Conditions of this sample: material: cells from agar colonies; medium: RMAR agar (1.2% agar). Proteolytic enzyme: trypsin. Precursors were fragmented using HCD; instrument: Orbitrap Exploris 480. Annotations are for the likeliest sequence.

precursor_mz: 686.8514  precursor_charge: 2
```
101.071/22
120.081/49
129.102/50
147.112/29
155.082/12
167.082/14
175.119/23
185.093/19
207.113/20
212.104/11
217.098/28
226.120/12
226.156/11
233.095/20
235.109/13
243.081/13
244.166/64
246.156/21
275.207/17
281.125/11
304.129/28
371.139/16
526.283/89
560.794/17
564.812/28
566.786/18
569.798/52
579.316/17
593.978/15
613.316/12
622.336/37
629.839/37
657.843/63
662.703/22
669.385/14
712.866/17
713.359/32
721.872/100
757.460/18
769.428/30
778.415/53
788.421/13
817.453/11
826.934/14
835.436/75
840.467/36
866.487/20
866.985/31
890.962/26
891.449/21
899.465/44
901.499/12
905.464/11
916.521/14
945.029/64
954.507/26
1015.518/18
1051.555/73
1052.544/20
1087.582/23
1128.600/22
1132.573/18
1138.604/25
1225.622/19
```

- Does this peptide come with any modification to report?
  Modifications to report: none.

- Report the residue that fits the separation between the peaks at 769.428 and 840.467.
  The observed gap, 71.039, agrees with the residue mass of alanine (A), 71.037.

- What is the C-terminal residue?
  K, that is, lysine.

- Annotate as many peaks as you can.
  147.112 = y1+ +K | 275.207 = y2+ +K | 769.428 = y6+ | 840.467 = y7+ +A | 954.507 = y8+ +N | 1051.555 = y9+ +P | 526.283 = y9++ | 1138.604 = y10+ +S | 569.798 = y10++ | 1225.622 = y11+ +S | 613.316 = y11++ | 235.109 = b2+ +FS | 129.102 = y1-H2O+ | 560.794 = y10-H2O++ | 217.098 = b2-H2O+ | 304.129 = b3-H2O+ | 207.113 = a2+ | 120.081 = imm. F

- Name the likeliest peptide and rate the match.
  FSSPNAFFAEKK [very high]

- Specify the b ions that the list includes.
  b2.

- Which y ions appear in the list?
  y1, y2, y6, y7, y8, y9, y10 and y11.